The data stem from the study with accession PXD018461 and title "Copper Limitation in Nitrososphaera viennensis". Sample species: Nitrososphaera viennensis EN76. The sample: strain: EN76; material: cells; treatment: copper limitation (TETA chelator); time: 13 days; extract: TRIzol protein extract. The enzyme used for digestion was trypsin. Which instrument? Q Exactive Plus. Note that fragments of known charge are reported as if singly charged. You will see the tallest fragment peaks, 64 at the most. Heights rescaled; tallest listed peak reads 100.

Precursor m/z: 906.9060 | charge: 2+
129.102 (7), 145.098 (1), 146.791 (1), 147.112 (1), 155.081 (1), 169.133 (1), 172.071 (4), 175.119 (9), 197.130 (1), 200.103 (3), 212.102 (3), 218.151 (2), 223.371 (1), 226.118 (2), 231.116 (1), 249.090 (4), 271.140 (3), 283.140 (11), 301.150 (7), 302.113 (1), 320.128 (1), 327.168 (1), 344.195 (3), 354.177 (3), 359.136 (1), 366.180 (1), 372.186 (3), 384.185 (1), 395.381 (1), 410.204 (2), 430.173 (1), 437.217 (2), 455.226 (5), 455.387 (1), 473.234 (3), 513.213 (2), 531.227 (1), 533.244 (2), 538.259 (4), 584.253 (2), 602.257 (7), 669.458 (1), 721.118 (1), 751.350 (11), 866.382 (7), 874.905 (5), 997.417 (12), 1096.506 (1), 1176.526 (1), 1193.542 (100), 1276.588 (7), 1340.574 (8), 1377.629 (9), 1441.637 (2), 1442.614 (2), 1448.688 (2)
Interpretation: AGATATM[+15.9949]PVMDAFWGDR, probability 99%
Modified residues: oxidation on M7 | Calculated mass: 1811.7971 Da | Explained intensity: 75% | Bonds covered: 10 of 16 | Observed mass: 1811.797 Da | Residues the ladder does not order: A1-A3, P8-V9, A12-F13, W14-D16
Ions assigned: 1193.54 y10; 997.42 y8; 283.14 b4-H2O; 751.35 y6; 175.12 y1; 1377.63 y12-CH4SO; 1340.57 y11; 602.26 b7-H2O; 301.15 b4; 866.38 y7; 874.91 precursor-CH4SO^2; 455.23 b6-H2O; 249.09 internal TM[+15.9949]; 200.10 b3; 372.19 b5; 473.23 b6; 354.18 b5-H2O; 533.24 y4; 359.14 internal WGD; 197.13 internal PV; 320.13 internal ATM[+15.9949]; 231.12 internal VM; 169.13 internal PV-CO